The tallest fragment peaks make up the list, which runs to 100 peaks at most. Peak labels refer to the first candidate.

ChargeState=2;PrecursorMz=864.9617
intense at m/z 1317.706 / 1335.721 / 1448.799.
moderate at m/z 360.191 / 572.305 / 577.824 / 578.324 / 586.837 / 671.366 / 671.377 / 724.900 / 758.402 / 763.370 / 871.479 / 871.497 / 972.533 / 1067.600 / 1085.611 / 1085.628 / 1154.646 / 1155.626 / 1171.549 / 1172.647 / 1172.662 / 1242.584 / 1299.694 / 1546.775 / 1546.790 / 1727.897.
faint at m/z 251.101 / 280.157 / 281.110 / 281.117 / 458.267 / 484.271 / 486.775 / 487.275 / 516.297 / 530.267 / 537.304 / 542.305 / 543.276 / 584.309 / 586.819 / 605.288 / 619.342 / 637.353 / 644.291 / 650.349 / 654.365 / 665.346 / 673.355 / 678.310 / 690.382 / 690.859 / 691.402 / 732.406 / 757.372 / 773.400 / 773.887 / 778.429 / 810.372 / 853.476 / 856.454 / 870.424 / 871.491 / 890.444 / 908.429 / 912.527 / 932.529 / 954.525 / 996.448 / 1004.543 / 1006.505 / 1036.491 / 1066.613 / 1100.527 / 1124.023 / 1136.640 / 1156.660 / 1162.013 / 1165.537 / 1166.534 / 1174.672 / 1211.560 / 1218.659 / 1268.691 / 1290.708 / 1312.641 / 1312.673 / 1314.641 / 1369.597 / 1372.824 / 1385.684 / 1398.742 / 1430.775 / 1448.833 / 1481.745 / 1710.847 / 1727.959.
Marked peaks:
- int SY, 251.101
- y2, 281.110
- b9++, 486.775
- b5, 572.305
- b11-H2O++, 577.824
- b11-NH3++, 578.324
- b11++, 586.837
- y5, 644.291
- b6, 671.377
- b13++, 724.900
- y6, 757.372
- b7, 758.402
- b8-H2O, 853.476
- p-NH3++, 856.454
- b8, 871.491
- b9-H2O, 954.525
- b9, 972.533
- b10-H2O, 1067.600
- b10, 1085.628
- b11-H2O, 1154.646
- b11-NH3, 1155.626
- b11, 1172.647
- b12-H2O, 1317.706
- b12, 1335.721
- b13-H2O, 1430.775
- b13, 1448.799
Possible identities:
* KSEQVVSLTLSYIFN(deam) [99%]
Chemical formula: C79H125N17O26 | Calculated monoisotopic mass: 1727.8982 Da | Error: +6.2 ppm | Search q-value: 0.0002 | Precursor neutral mass: 1727.909 Da | Order not fixed by the main ion series: K1-V5, F14-N15

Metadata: This one is from Chryseobacterium nematophagum. Recorded for this sample: material: culture supernatant (secreted proteins); time: overnight culture; extract: TCA precipitation. The proteins were cleaved with trypsin. Spectra from timsTOF HT.